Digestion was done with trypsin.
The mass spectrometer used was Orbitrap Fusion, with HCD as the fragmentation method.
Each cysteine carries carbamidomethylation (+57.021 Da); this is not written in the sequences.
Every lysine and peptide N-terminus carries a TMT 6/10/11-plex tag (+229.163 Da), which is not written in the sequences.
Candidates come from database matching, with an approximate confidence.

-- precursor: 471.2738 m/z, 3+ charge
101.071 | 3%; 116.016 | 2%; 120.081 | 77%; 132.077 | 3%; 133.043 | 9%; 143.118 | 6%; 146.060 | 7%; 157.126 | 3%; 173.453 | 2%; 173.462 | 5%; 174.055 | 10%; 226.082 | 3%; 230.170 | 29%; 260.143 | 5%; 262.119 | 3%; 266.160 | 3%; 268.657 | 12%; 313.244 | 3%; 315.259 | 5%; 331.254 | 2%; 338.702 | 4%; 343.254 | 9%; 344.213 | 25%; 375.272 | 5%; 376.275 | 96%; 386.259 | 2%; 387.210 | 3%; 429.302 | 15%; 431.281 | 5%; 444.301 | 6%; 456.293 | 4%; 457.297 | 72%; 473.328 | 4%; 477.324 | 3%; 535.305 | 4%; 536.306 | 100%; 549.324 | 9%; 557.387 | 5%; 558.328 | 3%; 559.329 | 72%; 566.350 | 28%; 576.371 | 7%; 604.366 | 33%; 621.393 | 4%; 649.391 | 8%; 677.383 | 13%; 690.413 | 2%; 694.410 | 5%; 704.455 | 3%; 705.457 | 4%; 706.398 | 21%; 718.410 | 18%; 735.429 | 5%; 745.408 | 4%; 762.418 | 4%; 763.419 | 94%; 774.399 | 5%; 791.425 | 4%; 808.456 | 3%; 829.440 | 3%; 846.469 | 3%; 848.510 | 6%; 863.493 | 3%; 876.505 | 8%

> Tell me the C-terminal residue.
Lysine, i.e. K.

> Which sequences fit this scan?
#1 ITDFGLCK (confidence 0.95)

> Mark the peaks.
120.081: immonium F
133.043: immonium C(cam)
230.170: tag ion
260.143: y2-NH3^2
268.657: y2^2
315.259: a1
343.254: b1
376.275: y1
444.301: b2
536.306: y2
559.329: b3
649.391: y3
706.398: b4
735.429: a5
745.408: b5-H2O
763.419: b5
848.510: a6
876.505: b6